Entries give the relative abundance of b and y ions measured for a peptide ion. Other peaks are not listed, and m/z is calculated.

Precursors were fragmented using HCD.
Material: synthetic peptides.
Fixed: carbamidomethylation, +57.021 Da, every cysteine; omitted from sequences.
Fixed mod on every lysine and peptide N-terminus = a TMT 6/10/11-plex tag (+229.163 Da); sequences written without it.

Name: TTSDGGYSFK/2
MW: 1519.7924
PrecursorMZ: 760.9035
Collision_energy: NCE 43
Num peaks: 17
331.218 529 b1
376.276 619 y1
432.266 320 b2
519.298 150 b3
523.344 350 y2
610.376 340 y3
634.325 999 b4
691.346 70 b5
748.367 180 b6
773.440 80 y4
830.461 90 y5
887.482 579 y6
911.431 120 b7
998.463 100 b8
1002.509 80 y7
1145.531 40 b9
1190.589 50 y9

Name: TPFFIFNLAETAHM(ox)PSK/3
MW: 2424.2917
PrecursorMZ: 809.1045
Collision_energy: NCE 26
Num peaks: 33
331.218 280 b1
354.202 20 y4^2
376.276 100 y1
422.731 160 y5^2
458.250 30 y6^2
463.308 50 y2
508.773 60 y7^2
560.361 999 y3
573.295 20 y8^2
575.339 40 b3
608.813 20 y9^2
665.355 10 y10^2
707.396 180 y4
722.407 140 b4
795.911 20 y12^2
835.492 250 b5
844.455 110 y5
859.959 240 b13^2
915.492 40 y6
925.987 20 y14^2
933.477 220 b14^2
982.560 90 b6
1016.540 130 y7
1048.048 90 y16^2
1096.603 150 b7
1145.582 30 y8
1209.687 90 b8
1216.619 40 y9
1280.724 70 b9
1409.767 60 b10
1443.746 10 y11
1510.814 50 b11
1581.851 90 b12

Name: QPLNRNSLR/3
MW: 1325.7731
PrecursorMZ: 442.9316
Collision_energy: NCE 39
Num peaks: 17
175.119 634 y1
288.203 49 y2
323.193 24 y5^2
358.229 999 b1
375.235 85 y3
380.215 12 y6^2
419.758 61 b5^2
436.757 12 y7^2
455.282 37 b2
476.780 207 b6^2
485.283 305 y8^2
489.278 158 y4
520.296 207 b7^2
568.366 73 b3
576.838 122 b8^2
682.409 73 b4
969.559 24 y8

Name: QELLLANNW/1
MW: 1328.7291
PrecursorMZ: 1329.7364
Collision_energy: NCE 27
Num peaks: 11
358.229 70 b1
487.271 170 b2
600.355 370 b3
713.440 799 b4
730.388 10 y6
826.524 999 b5
843.472 10 y7
897.561 819 b6
972.515 10 y8
1011.604 410 b7
1125.646 430 b8

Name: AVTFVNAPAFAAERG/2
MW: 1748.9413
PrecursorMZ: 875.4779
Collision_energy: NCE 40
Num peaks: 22
232.140 250 y2
301.207 999 b1
361.183 100 y3
400.276 470 b2
432.220 90 y4
501.323 430 b3
503.257 80 y5
648.392 390 b4
650.326 40 y6
721.363 30 y7
747.460 210 b5
818.416 210 y8
861.503 230 b6
889.453 120 y9
932.540 150 b7
1003.496 130 y10
1029.593 10 b8
1100.630 30 b9
1102.564 100 y11
1249.632 90 y12
1350.680 120 y13
1449.749 60 y14

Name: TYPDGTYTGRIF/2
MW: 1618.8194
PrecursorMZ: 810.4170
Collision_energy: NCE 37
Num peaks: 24
166.086 30 y1
279.170 50 y2
331.218 549 b1
435.271 20 y3
492.293 50 y4
494.281 420 b2
563.780 10 y10^2
591.334 20 b3
593.341 50 y5
645.312 10 y11^2
671.335 230 b10^2
706.361 460 b4
727.878 30 b11^2
756.404 60 y6
763.382 90 b5
857.452 30 y7
864.430 230 b6
914.473 999 y8
1027.493 110 b7
1029.500 90 y9
1126.553 400 y10
1128.541 110 b8
1185.562 50 b9
1289.616 150 y11